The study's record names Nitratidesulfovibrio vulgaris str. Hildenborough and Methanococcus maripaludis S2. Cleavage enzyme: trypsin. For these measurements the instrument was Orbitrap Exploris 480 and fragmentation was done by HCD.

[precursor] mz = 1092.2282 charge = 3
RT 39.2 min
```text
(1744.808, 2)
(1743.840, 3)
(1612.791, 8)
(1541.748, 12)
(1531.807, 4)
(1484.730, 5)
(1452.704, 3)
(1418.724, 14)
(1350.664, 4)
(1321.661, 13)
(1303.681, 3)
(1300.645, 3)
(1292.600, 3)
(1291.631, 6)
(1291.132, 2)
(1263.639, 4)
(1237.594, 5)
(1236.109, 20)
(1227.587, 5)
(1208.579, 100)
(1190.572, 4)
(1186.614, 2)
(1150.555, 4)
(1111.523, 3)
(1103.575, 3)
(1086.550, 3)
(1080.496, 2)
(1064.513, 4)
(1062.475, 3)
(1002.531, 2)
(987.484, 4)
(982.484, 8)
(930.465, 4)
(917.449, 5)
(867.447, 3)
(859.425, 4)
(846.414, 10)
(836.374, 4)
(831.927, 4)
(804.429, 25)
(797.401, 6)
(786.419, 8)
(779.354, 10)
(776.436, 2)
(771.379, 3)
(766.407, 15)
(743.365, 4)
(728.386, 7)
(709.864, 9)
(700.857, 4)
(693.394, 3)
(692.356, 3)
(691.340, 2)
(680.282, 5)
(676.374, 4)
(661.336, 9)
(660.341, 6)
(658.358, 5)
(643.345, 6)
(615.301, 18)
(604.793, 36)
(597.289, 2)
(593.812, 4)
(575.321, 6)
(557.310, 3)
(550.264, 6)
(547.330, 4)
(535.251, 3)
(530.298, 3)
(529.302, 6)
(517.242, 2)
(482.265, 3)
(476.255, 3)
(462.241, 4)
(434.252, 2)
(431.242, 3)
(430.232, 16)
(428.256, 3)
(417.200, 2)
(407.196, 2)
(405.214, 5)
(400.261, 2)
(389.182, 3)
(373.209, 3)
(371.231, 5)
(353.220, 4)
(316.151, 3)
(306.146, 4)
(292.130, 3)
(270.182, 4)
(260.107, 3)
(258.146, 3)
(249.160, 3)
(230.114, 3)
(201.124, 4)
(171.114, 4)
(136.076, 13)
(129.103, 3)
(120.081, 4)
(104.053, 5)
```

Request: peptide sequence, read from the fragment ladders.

The uncharged mass of the precursor at m/z 1092.2282 (3+) is 3273.663 Da.

y ladder as read from the C-terminus, with water plus a proton (19.018) as the base:
y 373.209: +354.191 = a gap (residues unknown)
y 430.232: +57.023 = G
y 529.302: +99.070 = V
y 660.341: +131.039 = M
y 797.401: +137.060 = H
y 982.484: +185.083 = a gap consistent with A + N, or G + Q
y 1111.523: +129.039 = E
y 1208.579: +97.056 = P
y 1321.661: +113.082 = L/I
y 1484.730: +163.069 = Y
y 1541.748: +57.018 = G
y 1612.791: +71.043 = A
y 1743.840: +131.049 = M
From the last y ion to the whole peptide (MH+): 1530.83 = a gap (residues unknown)

b ladder, starting at 1.007 for a proton, read from the N-terminus:
b2 171.114: +170.107 = a gap consistent with A + V, or G + L/I
b3 270.182: +99.068 = V
b4 371.231: +101.049 = T
b5 428.256: +57.025 = G
b6 575.321: +147.065 = F
b7 676.374: +101.053 = T
b8 804.429: +128.055 = Q
b10 1002.531: +198.102 = a gap consistent with P + T
b11 1103.575: +101.044 = T
b 1418.724: +315.149 = a gap (residues unknown)
b 1531.807: +113.083 = L/I

Partial sequence: <gap 170.107>VTGFTQ<gap 198.102>T<gap 315.149>LMAGYLPE<gap 185.083>HMVG<gap 354.191>. Mass does not tell L from I, so L stands for either.

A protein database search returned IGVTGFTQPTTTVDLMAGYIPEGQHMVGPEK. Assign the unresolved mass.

170.107: IG, 170.106 by calculation
198.102: PT, 198.100 by calculation
315.149: TVD, 315.143 by calculation
185.083: GQ, 185.080 by calculation
354.191: PEK, 354.190 by calculation
Total: 3273.605 Da calculated, 3273.663 Da from the precursor.

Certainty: 90%
Peak assignments: 104.05 is M immonium, 120.08 is F immonium, 129.10 is y1-H2O, 136.08 is Y immonium, 171.11 is b2, 201.12 is internal VT, 230.11 is internal TQ, 258.15 is y2-H2O, 260.11 is internal MAG, 270.18 is b3, 292.13 is internal AGY, 306.15 is internal TGF, 316.15 is internal TVD, 353.22 is b4-H2O, 371.23 is b4, 373.21 is y3, 400.26 is a5, 407.20 is internal TGFT, 417.20 is internal TTVD, 428.26 is b5, 430.23 is y4, 529.30 is y5, 547.33 is a6, 557.31 is b6-H2O, 575.32 is b6, 604.79 is y11++, 615.30 is internal PTTTVD, 658.36 is b7-H2O, 660.34 is y6, 661.34 is y12++, 676.37 is b7, 680.28 is internal PEGQHM, 771.38 is y14++, 776.44 is a8, 786.42 is b8-H2O, 797.40 is y7, 804.43 is b8, 982.48 is y9, 1002.53 is b10, 1103.58 is b11, 1111.52 is y10, 1186.61 is b12-H2O, 1190.57 is y11-H2O, 1208.58 is y11, 1227.59 is y23-NH3++, 1236.11 is y23++, 1291.13 is y24-H2O++, 1291.63 is y24-NH3++, 1321.66 is y12, 1350.66 is y25++, 1418.72 is b14, 1452.70 is y27++, 1484.73 is y13, 1531.81 is b15, 1541.75 is y14, 1612.79 is y15, 1743.84 is y16
Probably co-isolated: YIQFADSMYFAPAQPYDR [z=2] - 405.21 is b3, 550.26 is y4, 846.41 is y7, 917.45 is y8